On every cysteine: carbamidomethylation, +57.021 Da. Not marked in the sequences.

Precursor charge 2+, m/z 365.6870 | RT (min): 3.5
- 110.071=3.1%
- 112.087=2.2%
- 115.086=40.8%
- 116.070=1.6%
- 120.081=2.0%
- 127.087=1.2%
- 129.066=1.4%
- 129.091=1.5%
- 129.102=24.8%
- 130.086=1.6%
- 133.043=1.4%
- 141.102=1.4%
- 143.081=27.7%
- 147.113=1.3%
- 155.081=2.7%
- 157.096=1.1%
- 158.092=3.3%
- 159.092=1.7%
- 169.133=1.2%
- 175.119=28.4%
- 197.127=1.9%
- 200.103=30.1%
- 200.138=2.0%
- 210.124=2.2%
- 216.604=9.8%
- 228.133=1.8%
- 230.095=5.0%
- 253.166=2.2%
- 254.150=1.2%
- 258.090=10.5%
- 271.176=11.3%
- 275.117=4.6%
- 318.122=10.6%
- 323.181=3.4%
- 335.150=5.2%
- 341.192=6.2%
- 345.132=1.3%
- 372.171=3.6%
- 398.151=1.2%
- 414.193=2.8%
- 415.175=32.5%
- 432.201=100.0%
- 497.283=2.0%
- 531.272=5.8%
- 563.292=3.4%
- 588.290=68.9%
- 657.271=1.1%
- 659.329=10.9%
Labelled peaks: 175.119 [y1 +R], 335.150 [y2 +C], 432.201 [y3 +P], 531.272 [y4 +V], 588.290 [y5 +G], 659.329 [y6 +A], 143.081 [b2 +AA], 200.103 [b3 +G], 158.092 [y1-17], 318.122 [y2-17], 414.193 [y3-18], 415.175 [y3-17], 115.086 [a2], 129.066 [internal AG], 129.102 [internal GV-28], 157.096 [internal GV], 169.133 [internal VP-28], 197.127 [internal VP], 228.133 [internal AGV], 230.095 [internal PC-28], 254.150 [internal GVP], 258.090 [internal PC], 112.087 [immonium R-17], 133.043 [immonium C(cam)]
Proposed peptides:
1) AAGVPCR, 99%
Modified residues: only the fixed ones
Intensity explained: 85%
Backbone bonds with an ion: 6 of 6
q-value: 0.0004
Measured neutral mass: 729.359 Da
Order not shown by the fragments: none

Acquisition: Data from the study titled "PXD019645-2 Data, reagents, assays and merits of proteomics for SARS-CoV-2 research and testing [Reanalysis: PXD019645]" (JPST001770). Proteolysis was carried out with trypsin. Acquired on Orbitrap Fusion Lumos.